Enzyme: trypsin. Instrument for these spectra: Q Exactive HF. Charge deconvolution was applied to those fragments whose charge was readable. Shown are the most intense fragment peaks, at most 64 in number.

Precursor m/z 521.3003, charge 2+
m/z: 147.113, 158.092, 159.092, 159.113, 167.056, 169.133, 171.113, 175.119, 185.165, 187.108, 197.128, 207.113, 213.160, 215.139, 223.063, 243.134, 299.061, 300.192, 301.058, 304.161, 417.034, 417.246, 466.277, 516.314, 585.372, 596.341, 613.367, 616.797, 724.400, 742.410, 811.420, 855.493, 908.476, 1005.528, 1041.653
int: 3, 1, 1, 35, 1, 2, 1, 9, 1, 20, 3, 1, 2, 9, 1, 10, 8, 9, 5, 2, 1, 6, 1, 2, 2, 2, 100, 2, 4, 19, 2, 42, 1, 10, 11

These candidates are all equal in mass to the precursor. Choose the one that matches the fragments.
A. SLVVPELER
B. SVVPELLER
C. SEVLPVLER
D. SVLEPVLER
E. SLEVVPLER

Chosen: D (SVLEPVLER). b and y ion matches: 5 for A, 5 for B, 5 for C, 9 for D and 4 for E.

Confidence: 99%
Labelled peaks: 158.092 -> y1-NH3; 159.113 -> a2; 169.133 -> PV-CO internal; 175.119 -> y1; 185.165 -> VL-CO internal; 187.108 -> b2; 197.128 -> PV internal; 213.160 -> VL internal; 215.139 -> LE-CO internal; 243.134 -> LE internal; 300.192 -> b3; 304.161 -> y2; 417.246 -> y3; 516.314 -> y4; 596.341 -> y5-NH3; 613.367 -> y5; 724.400 -> y6-H2O; 742.410 -> y6; 855.493 -> y7